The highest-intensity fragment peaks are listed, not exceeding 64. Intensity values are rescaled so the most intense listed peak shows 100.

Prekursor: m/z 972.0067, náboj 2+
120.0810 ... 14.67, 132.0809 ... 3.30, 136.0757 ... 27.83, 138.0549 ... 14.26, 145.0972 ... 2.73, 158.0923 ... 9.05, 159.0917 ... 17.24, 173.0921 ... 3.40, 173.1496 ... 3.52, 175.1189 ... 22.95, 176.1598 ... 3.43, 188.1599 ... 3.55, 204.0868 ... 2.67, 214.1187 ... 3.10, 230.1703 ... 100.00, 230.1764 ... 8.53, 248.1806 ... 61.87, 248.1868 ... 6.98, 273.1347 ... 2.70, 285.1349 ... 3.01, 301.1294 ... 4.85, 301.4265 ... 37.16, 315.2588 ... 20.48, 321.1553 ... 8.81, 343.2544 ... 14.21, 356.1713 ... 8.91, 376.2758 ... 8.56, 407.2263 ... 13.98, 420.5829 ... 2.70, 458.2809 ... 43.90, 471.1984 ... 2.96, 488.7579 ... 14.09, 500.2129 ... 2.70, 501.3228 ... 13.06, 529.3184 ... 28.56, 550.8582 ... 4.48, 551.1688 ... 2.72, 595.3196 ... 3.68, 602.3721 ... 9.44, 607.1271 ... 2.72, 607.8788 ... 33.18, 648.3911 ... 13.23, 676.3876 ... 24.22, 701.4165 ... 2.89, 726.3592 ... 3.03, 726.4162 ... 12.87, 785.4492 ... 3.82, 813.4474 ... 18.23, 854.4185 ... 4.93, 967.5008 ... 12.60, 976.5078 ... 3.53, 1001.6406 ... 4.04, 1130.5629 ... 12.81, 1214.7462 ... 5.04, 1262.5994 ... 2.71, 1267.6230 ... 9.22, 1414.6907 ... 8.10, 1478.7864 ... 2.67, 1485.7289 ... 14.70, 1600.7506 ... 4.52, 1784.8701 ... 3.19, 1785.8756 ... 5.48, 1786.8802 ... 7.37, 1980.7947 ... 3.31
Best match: [TMT6plex]-IDAFHYIQMGTVYR (prob. 99%)
Modifications: a TMT 6/10/11-plex tag on the N-terminus
Elemental formula: C87[13C]4H136N21[15N]O23S
Theoretical neutral mass: 1941.9974 Da
Precursor error: +0.7 ppm
Matched intensity: 59%
Bonds covered: 10 of 13
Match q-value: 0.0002
What each peak is:
  230.1703 cleaved tag
  458.2809 b2
  529.3184 b3
  136.0757 immonium Y
  676.3876 b4
  175.1189 y1
  315.2588 a1
  813.4474 b5
  1485.7289 y12
  120.0810 immonium F
  343.2544 b1
  648.3911 a4
  501.3228 a3
  1130.5629 y9
  967.5008 y8
  1267.6230 y10
  158.0923 y1-NH3
  356.1713 internal AFH
  321.1553 y2-NH3
  1414.6907 y11
  854.4185 y7
  301.1294 internal HY
  1600.7506 y13
  785.4492 a5
  595.3196 y5
  976.5078 b6
  726.3592 y6
  285.1349 internal FH
  471.1984 internal DAFH
  273.1347 internal HY-CO

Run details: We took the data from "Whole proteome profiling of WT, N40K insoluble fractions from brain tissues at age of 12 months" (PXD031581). In terms of species, the sample is from Mus musculus. Experimental condition: run type: fraction series; material: hippocampus; time: 12 months of age; extract: RIPA-insoluble fraction (8 M urea, 2% SDS); tmt mix: wild type and N40K transgenic; fraction: 30. For digestion, trypsin was used. Spectra from Q Exactive HF, fragmentation method HCD.